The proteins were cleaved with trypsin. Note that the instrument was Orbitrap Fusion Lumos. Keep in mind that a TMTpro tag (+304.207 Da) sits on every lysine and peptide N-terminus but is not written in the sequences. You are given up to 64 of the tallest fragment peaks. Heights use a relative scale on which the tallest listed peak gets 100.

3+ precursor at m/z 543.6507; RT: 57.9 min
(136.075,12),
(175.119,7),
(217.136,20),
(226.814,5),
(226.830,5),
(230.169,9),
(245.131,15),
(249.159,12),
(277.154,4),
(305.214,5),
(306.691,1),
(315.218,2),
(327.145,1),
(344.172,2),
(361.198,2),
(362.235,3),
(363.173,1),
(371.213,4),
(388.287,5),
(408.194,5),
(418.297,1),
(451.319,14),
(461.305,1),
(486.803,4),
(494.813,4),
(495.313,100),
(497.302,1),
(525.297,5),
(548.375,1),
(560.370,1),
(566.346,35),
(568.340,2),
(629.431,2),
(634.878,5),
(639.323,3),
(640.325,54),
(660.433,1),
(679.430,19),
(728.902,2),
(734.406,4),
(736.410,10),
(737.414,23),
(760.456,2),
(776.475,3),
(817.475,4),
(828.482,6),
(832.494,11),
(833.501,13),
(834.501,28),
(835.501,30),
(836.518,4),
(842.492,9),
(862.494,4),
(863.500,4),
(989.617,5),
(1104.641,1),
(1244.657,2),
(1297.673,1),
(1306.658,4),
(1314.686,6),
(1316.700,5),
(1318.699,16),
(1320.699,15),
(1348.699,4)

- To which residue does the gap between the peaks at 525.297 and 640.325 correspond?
  The separation is 115.028, consistent with aspartate (D) at residue mass 115.027.

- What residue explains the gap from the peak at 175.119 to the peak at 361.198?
  That is a gap of 186.079, so it matches tryptophan (W) (residue mass 186.079).

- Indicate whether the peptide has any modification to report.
  The answer is no.

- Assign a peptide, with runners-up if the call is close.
  1. GYDPVKWR, firm, 99%

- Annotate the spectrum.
  y1 (175.119) | y2 (361.198) | y5 (989.617) | y5(2+) (495.313) | y6 (1104.641) | b1 (362.235) | b2 (525.297) | b3 (640.325) | b6(2+) (634.878) | y2-NH3 (344.172) | y3-NH3 (776.475) | y5-NH3(2+) (486.803) | a2 (497.302) | int PVK (629.431) | imm. Y (136.075) | whole tag (305.214)